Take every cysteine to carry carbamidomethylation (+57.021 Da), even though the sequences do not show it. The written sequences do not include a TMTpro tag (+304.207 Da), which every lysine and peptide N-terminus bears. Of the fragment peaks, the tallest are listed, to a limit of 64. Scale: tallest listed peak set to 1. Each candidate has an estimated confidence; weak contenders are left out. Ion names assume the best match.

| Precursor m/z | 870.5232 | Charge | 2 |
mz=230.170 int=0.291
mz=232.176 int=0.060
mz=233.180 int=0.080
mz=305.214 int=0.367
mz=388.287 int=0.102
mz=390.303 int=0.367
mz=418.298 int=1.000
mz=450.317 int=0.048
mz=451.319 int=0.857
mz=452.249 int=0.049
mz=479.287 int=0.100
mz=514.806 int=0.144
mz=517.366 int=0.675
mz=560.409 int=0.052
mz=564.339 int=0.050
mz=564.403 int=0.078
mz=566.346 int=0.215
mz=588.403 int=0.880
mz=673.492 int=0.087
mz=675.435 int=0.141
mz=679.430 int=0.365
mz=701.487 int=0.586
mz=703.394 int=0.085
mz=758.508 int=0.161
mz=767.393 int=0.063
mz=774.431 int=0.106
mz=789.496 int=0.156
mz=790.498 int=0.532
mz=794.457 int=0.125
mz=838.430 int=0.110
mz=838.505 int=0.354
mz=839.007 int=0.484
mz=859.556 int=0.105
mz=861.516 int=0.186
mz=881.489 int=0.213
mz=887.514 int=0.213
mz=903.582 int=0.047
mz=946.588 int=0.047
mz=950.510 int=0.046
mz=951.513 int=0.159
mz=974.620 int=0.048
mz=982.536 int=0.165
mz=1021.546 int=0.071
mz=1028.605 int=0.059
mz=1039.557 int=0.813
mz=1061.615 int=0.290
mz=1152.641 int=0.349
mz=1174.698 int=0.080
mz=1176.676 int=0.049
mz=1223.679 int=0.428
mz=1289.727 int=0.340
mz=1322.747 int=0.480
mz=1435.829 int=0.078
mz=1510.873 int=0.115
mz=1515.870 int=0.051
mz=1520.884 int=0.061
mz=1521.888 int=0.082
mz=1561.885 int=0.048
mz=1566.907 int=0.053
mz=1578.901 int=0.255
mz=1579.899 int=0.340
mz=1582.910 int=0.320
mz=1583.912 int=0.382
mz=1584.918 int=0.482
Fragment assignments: 305.214 whole tag, 390.303 a1, 418.298 b1, 451.319 y1, 517.366 b2, 560.409 a3, 566.346 y2, 588.403 b3, 673.492 a4, 679.430 y3, 701.487 b4, 758.508 b5, 794.457 y4, 859.556 b6, 861.516 precursor-H2O^2, 881.489 y5, 946.588 b7, 982.536 y6, 1021.546 y7-H2O, 1039.557 y7, 1061.615 b8, 1152.641 y8, 1174.698 b9, 1223.679 y9, 1289.727 b10, 1322.747 y10
Peptide candidates:
#1 IVAIGTSDLDK (confidence 99%)
PTMs: only the fixed ones; Calculated mass: 1739.0326 Da; Mass error: -0.4 ppm; Observed mass: 1739.032 Da

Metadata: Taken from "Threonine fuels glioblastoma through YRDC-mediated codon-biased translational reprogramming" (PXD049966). Sample source (organism): Homo sapiens. The sample: strain: GSC456; material: glioblastoma stem cells; health: glioblastoma; fraction: 04. The protease here was trypsin. The spectra come from Orbitrap Fusion Lumos, and fragmentation was by HCD.